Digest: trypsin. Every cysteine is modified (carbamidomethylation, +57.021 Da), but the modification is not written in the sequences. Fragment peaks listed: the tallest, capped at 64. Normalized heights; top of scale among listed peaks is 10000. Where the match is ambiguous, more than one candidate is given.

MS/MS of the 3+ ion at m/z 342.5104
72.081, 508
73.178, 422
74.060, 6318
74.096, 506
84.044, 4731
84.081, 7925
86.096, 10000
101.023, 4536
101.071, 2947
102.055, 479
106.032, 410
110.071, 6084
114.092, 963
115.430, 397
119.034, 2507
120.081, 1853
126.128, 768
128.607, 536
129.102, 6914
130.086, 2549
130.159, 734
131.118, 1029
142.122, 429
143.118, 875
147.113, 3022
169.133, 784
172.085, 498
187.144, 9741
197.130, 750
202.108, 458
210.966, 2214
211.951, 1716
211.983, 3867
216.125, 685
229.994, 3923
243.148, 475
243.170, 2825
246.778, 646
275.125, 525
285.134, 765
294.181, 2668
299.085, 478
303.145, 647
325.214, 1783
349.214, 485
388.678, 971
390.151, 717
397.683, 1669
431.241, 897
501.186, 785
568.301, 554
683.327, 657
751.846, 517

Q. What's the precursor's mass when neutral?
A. First m/z − 1.00728, then × 3: 1024.509 Da.

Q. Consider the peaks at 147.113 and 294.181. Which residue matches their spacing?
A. Gap: 147.068 | Match: phenylalanine (F) | Residue mass: 147.068

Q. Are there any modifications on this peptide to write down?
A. Nope.

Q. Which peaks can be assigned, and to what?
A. 86.096 (L/I immonium) | 187.144 (a2) | 84.081 (K-NH3 immonium) | 129.102 (y1-H2O) | 74.060 (y1++) | 110.071 (H immonium) | 84.044 (Q-NH3 immonium) | 147.113 (y1) | 101.071 (Q immonium) | 294.181 (y2) | 130.086 (y1-NH3) | 120.081 (F immonium) | 397.683 (y6-NH3++) | 431.241 (y3) | 285.134 (internal HF) | 197.130 (b2-H2O) | 390.151 (internal DHH) | 216.125 (y3++) | 683.327 (y5) | 568.301 (y4) | 275.125 (internal HH)

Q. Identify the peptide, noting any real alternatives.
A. TLQDHHFK, probability 98%

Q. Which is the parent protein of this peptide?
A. Uroporphyrinogen-III synthase (BB468_04370, A0AB36S3R2, Helicobacter pylori), residues 77 to 84; the same sequence is also encoded elsewhere (other genes: 24).

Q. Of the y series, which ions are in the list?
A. y1, y2, y3, y4 and y5.

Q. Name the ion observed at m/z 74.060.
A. m/z 74.060 represents y1++, namely the last residue (K), charge 2+.

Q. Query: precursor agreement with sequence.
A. Error in ppm: +0.3 (calculated m/z 342.5103).